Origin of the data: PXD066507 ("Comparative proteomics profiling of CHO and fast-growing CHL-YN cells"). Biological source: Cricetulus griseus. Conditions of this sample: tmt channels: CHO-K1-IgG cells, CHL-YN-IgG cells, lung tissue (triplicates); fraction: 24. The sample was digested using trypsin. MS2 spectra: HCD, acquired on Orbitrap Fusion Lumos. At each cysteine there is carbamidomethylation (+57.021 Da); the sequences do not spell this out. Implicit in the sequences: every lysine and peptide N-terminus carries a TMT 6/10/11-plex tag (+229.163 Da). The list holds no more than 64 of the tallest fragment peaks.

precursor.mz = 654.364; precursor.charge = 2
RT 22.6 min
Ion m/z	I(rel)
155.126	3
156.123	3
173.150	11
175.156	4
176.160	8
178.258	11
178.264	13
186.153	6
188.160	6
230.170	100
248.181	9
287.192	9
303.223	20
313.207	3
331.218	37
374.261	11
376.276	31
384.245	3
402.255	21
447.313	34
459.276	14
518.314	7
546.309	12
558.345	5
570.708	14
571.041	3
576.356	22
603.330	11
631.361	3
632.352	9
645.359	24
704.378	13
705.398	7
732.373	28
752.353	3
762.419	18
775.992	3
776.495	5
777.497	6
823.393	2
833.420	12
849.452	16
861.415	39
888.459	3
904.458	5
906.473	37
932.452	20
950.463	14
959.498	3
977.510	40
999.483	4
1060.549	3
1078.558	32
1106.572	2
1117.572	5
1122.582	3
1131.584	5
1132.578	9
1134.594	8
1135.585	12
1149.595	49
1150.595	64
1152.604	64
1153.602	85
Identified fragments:
376.276 y1
447.313 y2
576.356 y3
705.398 y4
762.419 y5
849.452 y6
906.473 y7
977.510 y8
331.218 b1
402.255 b2
459.276 b3
546.309 b4
603.330 b5
732.373 b6
861.415 b7
932.452 b8
558.345 y3-H2O
888.459 y7-H2O
959.498 y8-H2O
384.245 b2-H2O
303.223 a1
374.261 a2
518.314 a4
704.378 a6
833.420 a7
904.458 a8
645.359 p-H2O 2+
230.170 cleaved tag
What it could be: {"TAGSGEEAK": "99%"}
Theoretical neutral mass: 1306.7134 Da
Explained intensity: 55%
Bond coverage: 8 of 8
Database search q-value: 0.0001
Residues the ladder does not order: none